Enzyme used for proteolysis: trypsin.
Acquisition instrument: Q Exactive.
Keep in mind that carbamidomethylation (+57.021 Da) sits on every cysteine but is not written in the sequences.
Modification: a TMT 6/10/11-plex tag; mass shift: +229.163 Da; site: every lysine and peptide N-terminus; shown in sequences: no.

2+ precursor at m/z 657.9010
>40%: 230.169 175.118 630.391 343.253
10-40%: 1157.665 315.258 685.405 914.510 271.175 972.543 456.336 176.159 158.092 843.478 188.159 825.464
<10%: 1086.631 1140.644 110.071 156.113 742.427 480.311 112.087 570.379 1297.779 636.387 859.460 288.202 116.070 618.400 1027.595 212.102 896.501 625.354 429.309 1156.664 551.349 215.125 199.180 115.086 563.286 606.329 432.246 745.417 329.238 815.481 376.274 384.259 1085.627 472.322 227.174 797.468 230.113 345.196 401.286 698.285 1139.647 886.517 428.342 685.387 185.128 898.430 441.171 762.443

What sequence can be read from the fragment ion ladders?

The precursor at m/z 657.9010 with charge 2+ has a neutral mass of 1313.787 Da.

Series: y; read from: C-terminus; start: water plus a proton (19.018):
y1 175.118: +156.100 = R
y2 288.202: +113.084 = L/I
y3 401.286: +113.084 = L/I
y4 472.322: +71.036 = A
y6 630.391: +158.069 = a gap that may be A + S, or G + T (this step gives no order)
y7 745.417: +115.026 = D
y8 859.460: +114.043 = N
y9 972.543: +113.083 = L/I
Difference between MH+ and the last y ion: 342.25 = L/I with the terminal +229.16

Start at 1.007 (a proton) and follow the b series from the N-terminus:
b1 343.253: +342.246 = L/I with the terminal +229.16
b2 456.336: +113.083 = L/I
b3 570.379: +114.043 = N
b4 685.405: +115.026 = D
b5 742.427: +57.022 = G
b6 843.478: +101.051 = T
b7 914.510: +71.032 = A
b8 1027.595: +113.085 = L/I
Mass difference, last b ion to MH+ minus H2O: 269.19 = a gap that may be L/I + R (this step gives no order)

Record: peptide IINDGTAILR, matched; mass 1313.787 Da, calculated. Caveat: nothing in these steps tells L from I.

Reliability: confident, 99%
Peak labels: 112.087 [imm. R-NH3]; 158.092 [y(1)-NH3]; 175.118 [y(1)]; 185.128 [internal AI]; 199.180 [internal IL-CO]; 212.102 [internal GTA-H2O]; 227.174 [internal IL]; 230.113 [internal GTA]; 230.169 [whole tag]; 271.175 [y(2)-NH3]; 288.202 [y(2)]; 315.258 [a(1)]; 343.253 [b(1)]; 384.259 [y(3)-NH3]; 401.286 [y(3)]; 428.342 [a(2)]; 456.336 [b(2)]; 472.322 [y(4)]; 570.379 [b(3)]; 630.391 [y(6)]; 685.405 [b(4)]; 742.427 [b(5)]; 745.417 [y(7)]; 815.481 [a(6)]; 825.464 [b(6)-H2O]; 843.478 [b(6)]; 859.460 [y(8)]; 886.517 [a(7)]; 896.501 [b(7)-H2O]; 914.510 [b(7)]; 972.543 [y(9)]; 1027.595 [b(8)]